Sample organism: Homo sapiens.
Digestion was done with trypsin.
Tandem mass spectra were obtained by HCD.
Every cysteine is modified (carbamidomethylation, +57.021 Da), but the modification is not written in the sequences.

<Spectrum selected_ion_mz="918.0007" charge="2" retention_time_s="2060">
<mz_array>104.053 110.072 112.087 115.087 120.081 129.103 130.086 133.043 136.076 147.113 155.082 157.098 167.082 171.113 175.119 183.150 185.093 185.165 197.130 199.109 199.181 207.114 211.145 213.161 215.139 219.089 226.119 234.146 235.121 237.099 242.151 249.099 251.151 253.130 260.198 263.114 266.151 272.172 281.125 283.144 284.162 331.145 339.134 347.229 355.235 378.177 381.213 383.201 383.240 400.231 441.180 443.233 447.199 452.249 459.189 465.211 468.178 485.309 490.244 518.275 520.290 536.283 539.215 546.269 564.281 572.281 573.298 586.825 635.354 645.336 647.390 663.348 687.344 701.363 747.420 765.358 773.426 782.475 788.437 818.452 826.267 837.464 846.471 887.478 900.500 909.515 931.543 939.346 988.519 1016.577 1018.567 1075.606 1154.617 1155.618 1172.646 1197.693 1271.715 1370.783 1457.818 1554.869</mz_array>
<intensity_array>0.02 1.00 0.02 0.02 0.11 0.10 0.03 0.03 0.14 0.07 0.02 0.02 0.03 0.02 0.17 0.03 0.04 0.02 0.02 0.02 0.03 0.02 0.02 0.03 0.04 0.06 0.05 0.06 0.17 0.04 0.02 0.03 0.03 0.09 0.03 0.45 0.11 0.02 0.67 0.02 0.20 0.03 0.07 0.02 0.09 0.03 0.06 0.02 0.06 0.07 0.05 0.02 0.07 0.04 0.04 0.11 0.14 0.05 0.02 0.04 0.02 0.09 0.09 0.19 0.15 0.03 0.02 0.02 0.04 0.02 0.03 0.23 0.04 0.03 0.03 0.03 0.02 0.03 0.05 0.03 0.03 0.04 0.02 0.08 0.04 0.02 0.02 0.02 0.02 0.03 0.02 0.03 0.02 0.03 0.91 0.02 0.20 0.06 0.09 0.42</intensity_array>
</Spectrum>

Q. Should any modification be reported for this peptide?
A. Yes, the peptide bears acetylation on the N-terminus.

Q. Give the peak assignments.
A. y1 175.119, y3 400.231, y6 747.420, y7 818.452, y8 931.543, y9 1018.567, y10 1075.606, y11 1172.646, y11²⁺ 586.825, y12 1271.715, y13 1370.783, y14 1457.818, y15 1554.869, y16²⁺ 846.471, b2 281.125, b3 378.177, b4 465.211, b5 564.281, b6 663.348, y3-NH3 383.201, y11-NH3 1155.618, y16-H2O²⁺ 837.464, b2-H2O 263.114, b4-H2O 447.199, b5-H2O 546.269, b6-H2O 645.336, a2 253.130, a5 536.283, a6 635.354, internal PG 155.082, internal PS-CO 157.098, internal PS-H2O 167.082, internal LP-CO 183.150, internal PS 185.093, internal VP 197.130, internal LP 211.145, internal PQ 226.119, internal HP 235.121, internal PSV-H2O 266.151, internal PSV 284.162, imm. H 110.072, imm. R-NH3 112.087, imm. F 120.081

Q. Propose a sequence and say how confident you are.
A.
  [+42.0106]-THPSVVPGSIAFSLPQR | near certain

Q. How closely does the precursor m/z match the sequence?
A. Calculated m/z: 917.9941; error: +7.1 ppm.

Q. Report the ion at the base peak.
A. Ion imm. H is the peak at m/z 110.072: the immonium ion of histidine.

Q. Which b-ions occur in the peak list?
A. b2, b3, b4, b5 and b6.

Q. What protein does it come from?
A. Vesicle-fusing ATPase (NSF, P46459), residues 51 to 67.